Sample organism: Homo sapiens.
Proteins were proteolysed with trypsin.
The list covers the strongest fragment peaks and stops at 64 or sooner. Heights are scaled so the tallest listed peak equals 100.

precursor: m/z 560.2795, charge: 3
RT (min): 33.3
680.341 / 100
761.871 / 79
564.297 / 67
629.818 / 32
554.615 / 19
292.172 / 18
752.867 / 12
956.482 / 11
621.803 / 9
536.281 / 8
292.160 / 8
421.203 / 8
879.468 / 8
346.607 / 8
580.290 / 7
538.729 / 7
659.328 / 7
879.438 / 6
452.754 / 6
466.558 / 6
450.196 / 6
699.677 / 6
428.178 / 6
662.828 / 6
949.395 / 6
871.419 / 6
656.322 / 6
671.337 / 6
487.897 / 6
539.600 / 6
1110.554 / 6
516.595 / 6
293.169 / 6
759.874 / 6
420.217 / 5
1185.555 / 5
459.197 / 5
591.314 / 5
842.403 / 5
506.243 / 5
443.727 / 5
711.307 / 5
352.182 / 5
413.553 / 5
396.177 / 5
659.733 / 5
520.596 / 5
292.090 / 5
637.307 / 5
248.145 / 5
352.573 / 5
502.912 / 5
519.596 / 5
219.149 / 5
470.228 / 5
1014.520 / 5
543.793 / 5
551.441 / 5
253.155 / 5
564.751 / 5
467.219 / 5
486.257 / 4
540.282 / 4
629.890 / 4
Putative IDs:
1. (+57.02)-VYTMGPPREELSSR - 40%
Observed mass: 1677.817 Da
Ion assignments:
a2 292.172
y11³⁺ 420.217
y10²⁺ 564.297
y5 591.314
y11²⁺ 629.818
y12-H2O²⁺ 671.337
y12²⁺ 680.341
b13²⁺ 752.867
y13²⁺ 761.871
y8-NH3 956.482
y10-NH3 1110.554